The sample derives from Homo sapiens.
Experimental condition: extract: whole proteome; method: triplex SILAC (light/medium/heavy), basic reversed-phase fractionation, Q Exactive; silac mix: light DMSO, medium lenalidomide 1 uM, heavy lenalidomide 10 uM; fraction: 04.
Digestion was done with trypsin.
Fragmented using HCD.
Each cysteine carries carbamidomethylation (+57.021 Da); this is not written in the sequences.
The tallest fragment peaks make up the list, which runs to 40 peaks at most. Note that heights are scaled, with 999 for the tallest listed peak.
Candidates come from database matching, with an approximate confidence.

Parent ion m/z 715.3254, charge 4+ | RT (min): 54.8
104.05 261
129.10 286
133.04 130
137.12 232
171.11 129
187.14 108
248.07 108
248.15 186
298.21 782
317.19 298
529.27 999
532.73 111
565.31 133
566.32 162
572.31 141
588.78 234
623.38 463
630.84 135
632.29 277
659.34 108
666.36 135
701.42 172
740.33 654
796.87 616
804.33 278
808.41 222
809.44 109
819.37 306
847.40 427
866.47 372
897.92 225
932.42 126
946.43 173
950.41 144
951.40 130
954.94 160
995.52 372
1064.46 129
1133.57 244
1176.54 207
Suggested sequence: TN(+0.98)GKGISCMNTTLSESPFKCDPDAAR (prob. 0.99)
Modified residues: deamidation on N2
Formula: C116H188N34O44S3
Error: +1.5 ppm
Explained intensity: 60%
Protein match: Inorganic pyrophosphatase (PPA1, Q15181)
Location: 235-260
Protein's organism: Homo sapiens
Observed mass: 2857.272 Da
Order not fixed by the main ion series: T1-I6, S14-E15, P17-F18, C20-D21, P22-D23, A24-R26
Peak assignments: 104.05 [immonium M]; 133.04 [immonium C(cam)]; 171.11 [int GI]; 248.07 [int SC]; 317.19 [y3+]; 529.27 [y5+]; 532.73 [b10++]; 572.31 [b6+]; 588.78 [y10++]; 632.29 [y11++]; 659.34 [b7+]; 740.33 [y13++]; 796.87 [y14++]; 804.33 [y7+]; 819.37 [b8+]; 847.40 [y15++]; 897.92 [y16++]; 932.42 [y8+]; 946.43 [y17-NH3++]; 950.41 [b9+]; 954.94 [y17++]; 1064.46 [b10+]; 1176.54 [y10+]